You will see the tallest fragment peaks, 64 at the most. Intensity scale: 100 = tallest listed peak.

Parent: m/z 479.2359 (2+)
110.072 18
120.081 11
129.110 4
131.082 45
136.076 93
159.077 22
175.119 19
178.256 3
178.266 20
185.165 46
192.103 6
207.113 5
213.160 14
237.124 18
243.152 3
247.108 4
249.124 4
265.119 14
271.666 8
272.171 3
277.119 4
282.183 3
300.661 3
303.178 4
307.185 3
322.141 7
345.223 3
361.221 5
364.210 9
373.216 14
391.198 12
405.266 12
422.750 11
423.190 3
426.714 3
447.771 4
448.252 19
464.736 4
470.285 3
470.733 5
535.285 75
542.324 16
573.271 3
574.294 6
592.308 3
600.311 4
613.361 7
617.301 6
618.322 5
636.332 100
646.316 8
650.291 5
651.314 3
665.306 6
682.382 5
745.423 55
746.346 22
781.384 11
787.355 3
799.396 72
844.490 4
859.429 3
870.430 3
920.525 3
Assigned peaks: 131.082 (a2) | 136.076 (imm(Y)) | 159.077 (b2) | 175.119 (y1) | 237.124 (int. YT-CO) | 247.108 (int. YT-H2O) | 265.119 (int. YT) | 322.141 (b3) | 361.221 (y3) | 391.198 (y7-H2O^2) | 423.190 (b4) | 426.714 (y8-H2O^2) | 448.252 (y4) | 535.285 (y5) | 618.322 (y6-H2O) | 636.332 (y6) | 781.384 (y7-H2O) | 799.396 (y7) | 870.430 (y8)
Proposed peptide: SAYTSSSVR (0.99)
Modifications: none | Chemical formula: C39H64N12O16 | Intensity explained: 58% | Species: Rhizobium etli | Neutral mass: 956.457 Da | Order not shown by the fragments: S7-V8

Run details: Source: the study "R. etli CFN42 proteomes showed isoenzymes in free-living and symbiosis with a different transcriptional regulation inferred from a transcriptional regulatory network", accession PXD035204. The biological source of the sample is Rhizobium etli CFN 42. Sample details: strain: CFN42; material: free-living cells; setting: free-living culture; time: 6 h growth; medium: minimal medium with ammonium chloride and succinate. Enzymatic digestion was performed using trypsin. Instrument: LTQ, HCD.